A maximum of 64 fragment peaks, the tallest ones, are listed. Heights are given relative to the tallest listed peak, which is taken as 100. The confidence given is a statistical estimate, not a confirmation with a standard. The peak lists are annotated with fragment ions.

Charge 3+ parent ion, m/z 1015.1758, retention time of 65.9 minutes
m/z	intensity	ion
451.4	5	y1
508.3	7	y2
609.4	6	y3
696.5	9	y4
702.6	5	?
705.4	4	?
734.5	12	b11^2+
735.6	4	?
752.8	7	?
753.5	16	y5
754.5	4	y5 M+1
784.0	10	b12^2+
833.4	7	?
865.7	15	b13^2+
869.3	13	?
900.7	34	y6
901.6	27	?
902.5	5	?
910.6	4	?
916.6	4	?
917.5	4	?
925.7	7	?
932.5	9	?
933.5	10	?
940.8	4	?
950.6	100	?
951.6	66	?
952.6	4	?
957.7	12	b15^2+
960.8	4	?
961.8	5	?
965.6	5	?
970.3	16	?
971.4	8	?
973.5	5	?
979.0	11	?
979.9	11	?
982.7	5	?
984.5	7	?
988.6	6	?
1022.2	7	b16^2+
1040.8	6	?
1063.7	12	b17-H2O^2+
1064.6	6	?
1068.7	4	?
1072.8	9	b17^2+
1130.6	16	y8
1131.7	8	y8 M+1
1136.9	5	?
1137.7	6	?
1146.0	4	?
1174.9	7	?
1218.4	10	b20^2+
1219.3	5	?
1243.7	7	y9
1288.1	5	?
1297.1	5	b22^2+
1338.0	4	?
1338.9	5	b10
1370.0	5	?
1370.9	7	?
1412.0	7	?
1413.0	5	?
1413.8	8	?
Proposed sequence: (+304.21)-GGEATRM(+15.99)EEGEVYAIETFGSTGK(+304.21)
Estimated confidence: 99%
Molecular formula: C116[13C]14H207N33[15N]2O46S
Error: -0.3 ppm
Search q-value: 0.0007
Neutral mass: 3042.506 Da
Order taken from the database: G1-G10

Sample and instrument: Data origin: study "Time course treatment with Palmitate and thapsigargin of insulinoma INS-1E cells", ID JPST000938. The sample derives from Rattus rattus. Sample details: material: INS-1E insulinoma cells; strain: INS-1E. The peptides result from digestion with trypsin. The peptide ions were fragmented by CID; the mass spectrometer was LTQ Orbitrap Velos. Expect fragment mass errors of up to 0.5 m/z.